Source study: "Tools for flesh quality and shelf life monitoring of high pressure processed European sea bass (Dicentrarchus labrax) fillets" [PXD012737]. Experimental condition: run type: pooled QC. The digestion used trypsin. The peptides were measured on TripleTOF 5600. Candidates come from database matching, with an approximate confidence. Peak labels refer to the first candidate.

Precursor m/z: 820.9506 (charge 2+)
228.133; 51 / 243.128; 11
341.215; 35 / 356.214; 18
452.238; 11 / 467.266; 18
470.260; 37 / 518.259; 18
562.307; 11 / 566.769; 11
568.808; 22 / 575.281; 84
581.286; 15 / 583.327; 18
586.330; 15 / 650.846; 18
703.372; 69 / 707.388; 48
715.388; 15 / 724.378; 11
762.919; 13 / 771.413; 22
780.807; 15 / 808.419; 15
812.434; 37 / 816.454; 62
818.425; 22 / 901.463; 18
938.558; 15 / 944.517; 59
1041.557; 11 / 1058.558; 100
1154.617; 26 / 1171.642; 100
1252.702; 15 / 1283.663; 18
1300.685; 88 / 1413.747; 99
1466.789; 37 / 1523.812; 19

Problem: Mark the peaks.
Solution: 518.259: y4 | 575.281: y5 | 703.372: y6 | 816.454: y7 | 944.517: y8 | 1058.558: y9 | 1171.642: y10 | 586.330: y10^2 | 1300.685: y11 | 650.846: y11^2 | 1413.747: y12 | 707.388: y12^2 | 771.413: y13^2 | 228.133: b2 | 341.215: b3 | 470.260: b4 | 1252.702: b11 | 1466.789: b13 | 1154.617: y10-NH3 | 1283.663: y11-NH3 | 1523.812: y13-H2O | 762.919: y13-NH3^2 | 808.419: b7-NH3 | 812.434: prec-NH3^2

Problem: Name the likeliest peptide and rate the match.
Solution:
1) VQLELNQIKGEVDR: high

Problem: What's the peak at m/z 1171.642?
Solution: m/z: 1171.642 | Ion: y10 | Description: the last 10 residues (LNQIKGEVDR), charge 1+

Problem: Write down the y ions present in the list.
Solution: y4, y5, y6, y7, y8, y9, y10, y11, y12 and y13.